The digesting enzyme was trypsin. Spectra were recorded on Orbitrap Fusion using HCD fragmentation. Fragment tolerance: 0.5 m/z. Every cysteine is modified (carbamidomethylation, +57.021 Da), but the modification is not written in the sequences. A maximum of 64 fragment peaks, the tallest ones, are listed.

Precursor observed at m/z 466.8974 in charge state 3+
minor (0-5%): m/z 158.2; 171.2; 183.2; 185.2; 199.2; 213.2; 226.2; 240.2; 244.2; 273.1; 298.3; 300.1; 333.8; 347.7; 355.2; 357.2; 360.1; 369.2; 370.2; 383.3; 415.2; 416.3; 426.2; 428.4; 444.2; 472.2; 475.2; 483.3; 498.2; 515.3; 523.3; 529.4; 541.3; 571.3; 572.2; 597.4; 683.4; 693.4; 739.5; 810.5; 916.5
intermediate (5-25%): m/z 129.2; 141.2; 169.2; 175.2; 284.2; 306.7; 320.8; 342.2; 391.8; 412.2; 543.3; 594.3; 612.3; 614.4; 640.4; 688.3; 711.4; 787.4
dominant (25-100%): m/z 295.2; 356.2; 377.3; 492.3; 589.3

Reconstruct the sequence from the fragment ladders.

The uncharged mass of the precursor at m/z 466.8974 (3+) is 1397.670 Da.

Reading the y ions from the C-terminus, with water plus a proton (19.018) as the start:
y1 175.2: +156.2 = R
y3 377.3: +202.1 = a gap that fits A + M, or D + S, or T + T (order open)
y4 492.3: +115.0 = D
y5 589.3: +97.0 = P
y6 688.3: +99.0 = V
y7 787.4: +99.1 = V
y8 916.5: +129.1 = E
Subtracting the last y ion from MH+: 482.2 = residues not identified by this step

From a start of one proton (1.007), the b ions read from the N-terminal end:
b2 169.2: +168.2 = a gap that fits A + P (order open)
b3 240.2: +71.0 = A
b4 355.2: +115.0 = D
b5 483.3: +128.1 = K/Q
b6 612.3: +129.0 = E
b7 711.4: +99.1 = V
b8 810.5: +99.1 = V

That gives [168.2 Da]AD(K/Q)EVVPD[202.1 Da]R; these steps do not settle the rest.

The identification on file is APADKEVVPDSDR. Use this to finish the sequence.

Gap 168.2 -> AP (168.090)
Gap 202.1 -> SD (202.059)
Peptide mass: 1397.679 Da (calculated).

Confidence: very high, 99%
Peak assignments: 175.2 y(1) | 377.3 y(3) | 492.3 y(4) | 589.3 y(5) | 295.2 y(5) 2+ | 688.3 y(6) | 787.4 y(7) | 916.5 y(8) | 169.2 b(2) | 240.2 b(3) | 355.2 b(4) | 483.3 b(5) | 612.3 b(6) | 306.7 b(6) 2+ | 711.4 b(7) | 356.2 b(7) 2+ | 810.5 b(8) | 158.2 y(1)-NH3 | 475.2 y(4)-NH3 | 572.2 y(5)-NH3 | 594.3 b(6)-H2O | 693.4 b(7)-H2O | 141.2 a(2)